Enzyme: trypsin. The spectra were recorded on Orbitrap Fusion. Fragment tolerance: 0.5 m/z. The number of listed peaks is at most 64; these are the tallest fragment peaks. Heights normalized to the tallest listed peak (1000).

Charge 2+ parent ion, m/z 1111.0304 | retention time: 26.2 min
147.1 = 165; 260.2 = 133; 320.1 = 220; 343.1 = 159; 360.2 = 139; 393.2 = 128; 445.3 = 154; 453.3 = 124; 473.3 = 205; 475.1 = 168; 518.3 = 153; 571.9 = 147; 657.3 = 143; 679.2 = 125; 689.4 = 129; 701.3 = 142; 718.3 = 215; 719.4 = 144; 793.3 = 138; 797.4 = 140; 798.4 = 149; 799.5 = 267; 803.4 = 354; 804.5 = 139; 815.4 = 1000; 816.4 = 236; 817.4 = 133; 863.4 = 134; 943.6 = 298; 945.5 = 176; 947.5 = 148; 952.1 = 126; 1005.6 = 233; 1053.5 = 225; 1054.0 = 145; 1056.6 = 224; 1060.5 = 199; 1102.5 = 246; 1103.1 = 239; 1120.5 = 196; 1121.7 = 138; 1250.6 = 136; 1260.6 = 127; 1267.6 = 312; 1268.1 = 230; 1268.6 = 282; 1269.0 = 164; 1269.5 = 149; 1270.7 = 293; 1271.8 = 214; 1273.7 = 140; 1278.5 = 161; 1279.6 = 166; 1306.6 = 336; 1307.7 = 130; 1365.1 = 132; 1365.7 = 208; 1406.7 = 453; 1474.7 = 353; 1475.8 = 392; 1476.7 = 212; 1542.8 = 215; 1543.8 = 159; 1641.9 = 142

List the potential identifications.
DGFMEVEDNKLQPAESNGLK
Assignment confidence: almost certain

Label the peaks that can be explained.
147.1 [y1], 260.2 [y2], 320.1 [b3], 518.3 [y5], 679.2 [b6], 701.3 [y7-NH3], 718.3 [y7], 797.4 [y8-H2O], 798.4 [y8-NH3], 815.4 [y8], 816.4 [y8 isotope], 943.6 [y9], 1053.5 [y19^2], 1056.6 [y10], 1250.6 [a11], 1260.6 [b11-H2O], 1278.5 [b11], 1406.7 [b12], 1542.8 [y14], 1543.8 [y14 isotope], 1641.9 [y15]

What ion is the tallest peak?
At m/z 815.4 the ion is y8, which denotes the last 8 residues (PAESNGLK), charge 1+.